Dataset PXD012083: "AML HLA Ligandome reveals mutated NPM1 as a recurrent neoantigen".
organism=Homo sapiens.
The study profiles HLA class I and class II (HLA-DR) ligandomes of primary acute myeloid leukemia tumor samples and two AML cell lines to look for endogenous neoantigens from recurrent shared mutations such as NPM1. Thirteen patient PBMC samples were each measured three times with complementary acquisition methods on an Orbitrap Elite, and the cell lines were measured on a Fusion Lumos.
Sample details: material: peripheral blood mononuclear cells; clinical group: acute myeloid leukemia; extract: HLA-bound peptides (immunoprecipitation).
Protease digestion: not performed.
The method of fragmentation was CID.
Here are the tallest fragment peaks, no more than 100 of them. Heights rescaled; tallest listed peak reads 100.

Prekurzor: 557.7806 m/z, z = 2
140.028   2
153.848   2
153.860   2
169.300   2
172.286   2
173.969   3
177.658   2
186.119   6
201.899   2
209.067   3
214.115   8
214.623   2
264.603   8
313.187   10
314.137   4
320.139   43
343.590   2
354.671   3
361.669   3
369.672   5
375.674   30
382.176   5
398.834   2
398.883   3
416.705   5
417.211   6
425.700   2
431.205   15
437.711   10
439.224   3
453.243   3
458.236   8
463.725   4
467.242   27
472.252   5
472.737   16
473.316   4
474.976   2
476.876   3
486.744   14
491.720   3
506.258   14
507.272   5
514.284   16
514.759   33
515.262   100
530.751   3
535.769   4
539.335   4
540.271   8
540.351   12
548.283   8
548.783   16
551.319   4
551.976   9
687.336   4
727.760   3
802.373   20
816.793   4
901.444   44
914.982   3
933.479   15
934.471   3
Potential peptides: {"NVVDFTTRY": 0.99}
Molecular formula: C50H75N13O16
Calculated monoisotopic mass: 1113.5455 Da
Error: +1.1 ppm
Cleavages seen: 6 of 8
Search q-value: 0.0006
Source protein: Glutamate receptor ionotropic, delta-2 (GRID2, O43424)
Residues: 532-540
Neutral mass: 1113.547 Da
Order not shown by the fragments: N1-V2, T7-R8
Fragment annotation:
- b(2)+, 214.115
- b(3)+, 313.187
- y(3)+, 439.224
- b(8)-H2O++, 458.236
- b(8)++, 467.242
- y(4)+, 540.271
- p-H2O++, 548.783
- y(5)+, 687.336
- y(6)+, 802.373
- y(7)+, 901.444
- b(8)+, 933.479